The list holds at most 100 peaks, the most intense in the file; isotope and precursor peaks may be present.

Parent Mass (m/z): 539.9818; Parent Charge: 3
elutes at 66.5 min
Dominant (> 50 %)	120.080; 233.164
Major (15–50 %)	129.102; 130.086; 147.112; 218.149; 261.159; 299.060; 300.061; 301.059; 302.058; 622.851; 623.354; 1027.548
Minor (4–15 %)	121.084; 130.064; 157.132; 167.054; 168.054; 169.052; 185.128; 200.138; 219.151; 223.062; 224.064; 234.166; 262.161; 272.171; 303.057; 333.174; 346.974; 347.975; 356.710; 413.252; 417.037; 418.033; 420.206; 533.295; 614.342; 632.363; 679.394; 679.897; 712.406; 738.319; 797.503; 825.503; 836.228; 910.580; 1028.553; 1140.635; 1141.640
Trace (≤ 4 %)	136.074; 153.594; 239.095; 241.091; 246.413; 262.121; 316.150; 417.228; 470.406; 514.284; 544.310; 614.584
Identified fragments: 120.080 imm(F); 121.084 imm(F) M+1; 129.102 y1-H2O; 130.086 y1-NH3; 136.074 imm(Y); 147.112 y1; 200.138 y2-H2O; 218.149 y2; 219.151 y2 M+1; 233.164 a2; 234.166 a2 M+1; 261.159 b2; 262.161 b2 M+1; 316.150 y3-NH3; 333.174 y3; 420.206 y4; 533.295 y5; 614.342 y6-H2O; 622.851 y11++; 623.354 y11++ M+1; 632.363 y6; 679.394 y12++; 679.897 y12++ M+1; 712.406 int PYRPVV
Sequence: FLLPYRPVVISDAK
Match probability: 0.99
Mods: none
Elemental formula: C78H124N18O19
Monoisotopic mass: 1616.9290 Da
Precursor mass error: -3.4 ppm
Share of listed intensity explained: 61%
Bonds covered: 8 of 13
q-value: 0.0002
From protein: Beta-N-acetylglucosaminidase (nagZ, A0A0K2G6R4)
Location: 327-340
Organism: Nitrospira moscoviensis
Measured neutral mass: 1616.924 Da
Stretches of unproven order: F1-L2, P4-V8

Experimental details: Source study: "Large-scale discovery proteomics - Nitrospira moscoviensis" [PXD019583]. Species: Nitrospira moscoviensis. Sample details: run type: fraction series; strain: M-1; genome: NZ_CP011801.1; material: cells; medium: NOB mineral salts medium with nitrite; setting: membrane bioreactor, steady state; extract: soluble protein fraction, high pH reversed-phase fractionated; fraction: high pH fraction 7. Proteins were cut into peptides with trypsin. Analysis was carried out on Q Exactive.